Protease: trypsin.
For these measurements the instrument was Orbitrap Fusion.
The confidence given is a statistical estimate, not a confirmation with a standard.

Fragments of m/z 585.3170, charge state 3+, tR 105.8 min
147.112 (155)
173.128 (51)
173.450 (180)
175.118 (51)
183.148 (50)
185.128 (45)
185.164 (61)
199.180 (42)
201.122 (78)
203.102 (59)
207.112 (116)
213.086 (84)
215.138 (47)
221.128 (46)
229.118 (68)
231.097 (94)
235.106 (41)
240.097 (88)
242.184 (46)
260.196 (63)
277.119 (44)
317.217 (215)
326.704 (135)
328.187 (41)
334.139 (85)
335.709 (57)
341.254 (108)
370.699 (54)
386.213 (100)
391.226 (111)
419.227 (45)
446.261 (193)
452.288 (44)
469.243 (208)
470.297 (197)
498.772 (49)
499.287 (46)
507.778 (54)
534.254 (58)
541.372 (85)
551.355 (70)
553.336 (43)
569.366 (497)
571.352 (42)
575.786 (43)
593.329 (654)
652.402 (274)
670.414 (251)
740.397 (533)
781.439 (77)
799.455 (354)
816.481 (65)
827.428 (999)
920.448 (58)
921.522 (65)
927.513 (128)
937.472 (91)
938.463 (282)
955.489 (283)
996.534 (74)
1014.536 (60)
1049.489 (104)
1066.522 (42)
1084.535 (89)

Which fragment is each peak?
y1 = 147.11 | y2 = 260.20 | y3 = 317.22 | y4 = 446.26 | y5 = 593.33 | y6 = 740.40 | y6²⁺ = 370.70 | y7 = 827.43 | y8 = 955.49 | y9 = 1084.54 | b2 = 242.18 | b3 = 341.25 | b4 = 470.30 | b5 = 569.37 | b6 = 670.41 | b6²⁺ = 335.71 | b7 = 799.46 | b8 = 927.51 | b9 = 1014.54 | b9²⁺ = 507.78 | y8-H2O = 937.47 | y8-NH3 = 938.46 | y8-H2O²⁺ = 469.24 | y9-H2O = 1066.52 | y9-NH3²⁺ = 534.25 | b4-H2O = 452.29 | b5-H2O = 551.36 | b6-H2O = 652.40 | b6-H2O²⁺ = 326.70 | b7-H2O = 781.44 | b7-H2O²⁺ = 391.23 | b9-H2O = 996.53 | b9-H2O²⁺ = 498.77 | a5 = 541.37 | internal VT-CO = 173.13 | internal VT = 201.12 | internal TE-CO = 203.10 | internal SF-CO = 207.11 | internal TE-H2O = 213.09 | internal VE = 229.12 | internal TE = 231.10 | internal SF = 235.11 | internal FE = 277.12 | internal VEV = 328.19 | internal FEG = 334.14

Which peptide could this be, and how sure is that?
KLVEVTEQSFFEGIK
ID confidence: almost certain, 99%

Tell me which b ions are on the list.
b2, b3, b4, b5, b6, b7, b8 and b9.

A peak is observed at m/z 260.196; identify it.
m/z 260.196 represents y2, namely the last 2 residues (IK), charge 1+.

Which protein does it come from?
Methionine aminopeptidase (map, C0CVG5, [Clostridium] asparagiforme), residues 122 to 136; the same sequence is also encoded elsewhere (other genes: 2).